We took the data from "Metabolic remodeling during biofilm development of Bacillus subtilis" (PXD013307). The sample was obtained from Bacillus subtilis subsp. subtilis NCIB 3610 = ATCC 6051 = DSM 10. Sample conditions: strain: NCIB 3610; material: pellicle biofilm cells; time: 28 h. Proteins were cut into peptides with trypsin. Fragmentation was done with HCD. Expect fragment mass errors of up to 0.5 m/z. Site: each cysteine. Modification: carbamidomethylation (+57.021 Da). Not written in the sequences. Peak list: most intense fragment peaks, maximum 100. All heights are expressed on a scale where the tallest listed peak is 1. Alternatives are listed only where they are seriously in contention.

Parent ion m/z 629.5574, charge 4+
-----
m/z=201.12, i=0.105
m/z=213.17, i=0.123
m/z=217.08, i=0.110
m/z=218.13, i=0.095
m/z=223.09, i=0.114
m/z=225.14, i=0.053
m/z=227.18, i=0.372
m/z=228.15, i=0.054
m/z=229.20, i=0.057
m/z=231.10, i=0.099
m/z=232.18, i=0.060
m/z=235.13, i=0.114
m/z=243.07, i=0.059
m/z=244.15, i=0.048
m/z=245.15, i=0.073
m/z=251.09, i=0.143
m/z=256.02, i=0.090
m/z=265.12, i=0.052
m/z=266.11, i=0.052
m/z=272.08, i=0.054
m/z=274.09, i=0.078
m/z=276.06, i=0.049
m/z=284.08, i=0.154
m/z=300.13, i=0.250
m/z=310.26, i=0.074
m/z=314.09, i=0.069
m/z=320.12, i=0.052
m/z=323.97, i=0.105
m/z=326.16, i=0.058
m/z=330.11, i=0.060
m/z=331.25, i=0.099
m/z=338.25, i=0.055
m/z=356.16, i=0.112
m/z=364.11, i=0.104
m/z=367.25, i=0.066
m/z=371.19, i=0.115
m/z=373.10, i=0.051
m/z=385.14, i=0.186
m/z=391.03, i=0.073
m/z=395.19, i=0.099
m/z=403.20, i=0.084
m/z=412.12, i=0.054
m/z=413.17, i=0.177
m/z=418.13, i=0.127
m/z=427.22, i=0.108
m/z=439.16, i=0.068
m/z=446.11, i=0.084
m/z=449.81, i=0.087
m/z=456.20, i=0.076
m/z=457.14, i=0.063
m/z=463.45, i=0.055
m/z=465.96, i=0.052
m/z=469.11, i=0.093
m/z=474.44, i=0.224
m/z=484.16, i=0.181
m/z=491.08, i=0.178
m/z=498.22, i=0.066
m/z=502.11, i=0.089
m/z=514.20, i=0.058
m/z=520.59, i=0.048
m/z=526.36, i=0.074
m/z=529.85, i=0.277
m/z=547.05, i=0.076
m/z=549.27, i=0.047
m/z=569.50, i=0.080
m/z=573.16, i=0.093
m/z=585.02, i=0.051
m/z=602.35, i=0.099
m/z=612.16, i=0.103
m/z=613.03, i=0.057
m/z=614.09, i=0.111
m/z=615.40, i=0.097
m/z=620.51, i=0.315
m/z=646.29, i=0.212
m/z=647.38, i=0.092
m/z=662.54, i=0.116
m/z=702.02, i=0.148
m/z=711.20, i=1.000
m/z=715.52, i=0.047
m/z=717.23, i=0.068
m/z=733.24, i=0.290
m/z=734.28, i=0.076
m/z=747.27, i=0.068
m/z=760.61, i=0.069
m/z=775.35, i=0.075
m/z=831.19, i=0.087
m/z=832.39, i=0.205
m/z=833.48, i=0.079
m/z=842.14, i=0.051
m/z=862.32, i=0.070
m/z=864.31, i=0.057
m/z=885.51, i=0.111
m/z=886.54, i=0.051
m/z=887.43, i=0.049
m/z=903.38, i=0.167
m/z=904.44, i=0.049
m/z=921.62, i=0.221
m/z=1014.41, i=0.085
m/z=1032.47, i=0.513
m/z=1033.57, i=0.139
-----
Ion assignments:
- 284.08: y2 +HK
- 412.12: y3 +Q
- 549.27: y4 +H
- 646.29: y5 +P
- 775.35: y6 +E
- 662.54: y11(2+)
- 711.20: y12(2+) +P
- 760.61: y13(2+) +V
- 842.14: y14(2+) +Y
- 885.51: y15(2+) +S
- 274.09: b3 +GDT
- 403.20: b4 +E
- 502.11: b5 +V
- 615.40: b6 +L
- 395.19: y3-17
- 256.02: b3-18
- 385.14: b4-18
- 484.16: b5-18
- 647.38: y5 M+1
Sequences that fit: {"GDTEVLMSYVPPHTNVEPHQHK": 0.99}
Chemical formula: C110H167N31O35S | Theoretical neutral mass: 2514.1962 Da | Precursor error: +1.7 ppm | Matched intensity: 25% | Protein: H2HPP isomerase (bacB, P39639) | Organism: Bacillus subtilis | Order not fixed by the main ion series: G1-T3, P12-V16, H21-K22